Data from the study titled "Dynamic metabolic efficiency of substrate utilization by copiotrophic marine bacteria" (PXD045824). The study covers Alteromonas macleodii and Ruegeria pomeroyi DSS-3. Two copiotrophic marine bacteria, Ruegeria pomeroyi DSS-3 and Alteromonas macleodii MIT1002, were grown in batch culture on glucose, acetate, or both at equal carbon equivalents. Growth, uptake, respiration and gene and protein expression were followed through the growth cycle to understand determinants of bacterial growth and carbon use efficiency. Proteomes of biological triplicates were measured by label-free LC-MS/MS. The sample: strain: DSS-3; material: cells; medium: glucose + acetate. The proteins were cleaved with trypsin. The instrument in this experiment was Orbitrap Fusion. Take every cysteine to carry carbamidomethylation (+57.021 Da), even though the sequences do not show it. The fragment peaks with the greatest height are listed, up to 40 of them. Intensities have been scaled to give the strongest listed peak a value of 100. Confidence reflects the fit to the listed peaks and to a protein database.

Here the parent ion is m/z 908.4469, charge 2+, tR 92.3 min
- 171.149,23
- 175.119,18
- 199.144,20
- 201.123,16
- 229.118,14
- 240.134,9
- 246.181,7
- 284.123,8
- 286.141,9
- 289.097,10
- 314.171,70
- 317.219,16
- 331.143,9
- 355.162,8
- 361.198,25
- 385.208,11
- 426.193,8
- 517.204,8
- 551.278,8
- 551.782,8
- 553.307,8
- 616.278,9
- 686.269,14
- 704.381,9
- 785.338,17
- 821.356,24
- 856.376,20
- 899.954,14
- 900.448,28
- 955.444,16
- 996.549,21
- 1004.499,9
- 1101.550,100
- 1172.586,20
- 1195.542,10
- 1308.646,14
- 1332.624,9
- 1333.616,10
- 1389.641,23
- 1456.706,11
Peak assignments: y2 +VK 246.181 | y3 +A 317.219 | y6 +CQV 704.381 | y9 +GGW 1004.499 | y10 +P 1101.550 | y10^2+ 551.278 | y11 +A 1172.586 | y12 +C 1332.624 | y13 +G 1389.641 | b2 +VV 199.144 | b3 +D 314.171 | a2 171.149 | internal DL-CO 201.123 | internal DL 229.118 | internal DLG 286.141 | internal CQ 289.097 | internal LGC 331.143 | internal VDLG 385.208 | internal PGGWCQ 686.269 | y10^2+ isotope 551.782 | y12 isotope 1333.616
Plausible peptides: {"VVDLGCAPGGWCQVAVK": "99%"}
Modifications: only the fixed ones; Precursor mass error: -0.8 ppm; Explained intensity: 60%; Backbone bonds with an ion: 10 of 16; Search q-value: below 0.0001; Protein: Ribosomal RNA large subunit methyltransferase E (rlmE, Q5LSB0); Location: 72-88; Species: Ruegeria pomeroyi; Neutral mass: 1814.879 Da; Residues whose order the peaks leave open: G9-W11, C12-V14, V16-K17
Another precursor seems to contribute: APIRDSLKDMAEEWR (2+, m/z 908.95): y1 175.119 | y2 361.198 | b5 553.307 | y6 821.356 | b9 996.549 | b13 1456.706